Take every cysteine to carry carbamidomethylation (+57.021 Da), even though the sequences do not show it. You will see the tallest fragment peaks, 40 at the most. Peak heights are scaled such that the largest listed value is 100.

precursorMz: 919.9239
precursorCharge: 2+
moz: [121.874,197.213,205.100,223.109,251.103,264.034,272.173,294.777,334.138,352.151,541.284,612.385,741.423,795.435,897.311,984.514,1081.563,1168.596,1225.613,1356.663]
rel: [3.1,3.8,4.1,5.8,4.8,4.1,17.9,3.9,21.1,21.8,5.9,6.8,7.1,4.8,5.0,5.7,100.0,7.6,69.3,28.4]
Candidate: SYTMMGSPGADEGGIIPR
Confidence: 99%
Chemical formula: C77H123N21O27S2; Theoretical neutral mass: 1837.8339 Da; Precursor mass error: -0.3 ppm; Bond coverage: 10 of 17; Neutral mass: 1837.833 Da; Order taken from the database: S1-Y2, G9-D11, G13-I16, P17-R18
Assignments: 223.109 a2+, 251.103 b2+, 272.173 y2+, 334.138 b3-H2O+, 352.151 b3+, 541.284 y11++, 612.385 y6+, 741.423 y7+, 984.514 y10+, 1081.563 y11+, 1168.596 y12+, 1225.613 y13+, 1356.663 y14+

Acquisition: The study covers Spodoptera frugiperda and Trichoplusia ni. Sample conditions: strain: High Five; material: cells; extract: tryptic peptides, high pH reversed-phase prefractionated; method: MaxQuant Andromeda peak list, HCD FTMS. Enzyme: trypsin. Peaks come from MaxQuant's processed lists, in which most multiply charged fragments are given as 1+.